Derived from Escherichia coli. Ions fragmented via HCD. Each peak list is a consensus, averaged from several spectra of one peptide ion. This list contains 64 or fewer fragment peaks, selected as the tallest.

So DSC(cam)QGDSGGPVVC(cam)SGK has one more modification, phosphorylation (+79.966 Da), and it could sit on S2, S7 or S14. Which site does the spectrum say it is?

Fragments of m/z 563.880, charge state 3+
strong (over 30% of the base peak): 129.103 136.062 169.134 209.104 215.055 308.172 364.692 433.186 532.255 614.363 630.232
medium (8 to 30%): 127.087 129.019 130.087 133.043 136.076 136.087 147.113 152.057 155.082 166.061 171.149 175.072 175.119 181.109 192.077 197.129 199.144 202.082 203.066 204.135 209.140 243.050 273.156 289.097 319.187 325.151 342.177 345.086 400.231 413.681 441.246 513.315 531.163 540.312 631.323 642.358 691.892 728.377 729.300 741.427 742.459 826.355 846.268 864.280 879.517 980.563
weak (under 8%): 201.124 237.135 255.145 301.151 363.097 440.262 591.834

It is on S14, making the peptide DSC(cam)QGDSGGPVVC(cam)S(ph)GK. On the basis of y7^2 at 413.681, y5 at 630.232 and y6 at 729.300, the site that fits is S14, not S7. ion(s): y7^2 at 413.681, y5 at 630.232 and y6 at 729.300 | fits: S14 | does not fit: S2.

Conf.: 99%
What each peak is:
* 129.103 = y1-H2O
* 130.087 = y1-NH3
* 133.043 = imm. C(cam)
* 147.113 = y1
* 175.072 = a2
* 202.082 = internal-SGG
* 203.066 = b2
* 204.135 = y2
* 273.156 = y3-H3PO4
* 345.086 = b3-H2O
* 363.097 = b3
* 364.692 = y7-H3PO4^2
* 413.681 = y7^2
* 433.186 = y4-H3PO4
* 531.163 = y4
* 532.255 = y5-H3PO4
* 630.232 = y5
* 631.323 = y6-H3PO4
* 728.377 = y7-H3PO4
* 729.300 = y6
* 826.355 = y7
* 846.268 = b9-H2O
* 864.280 = b9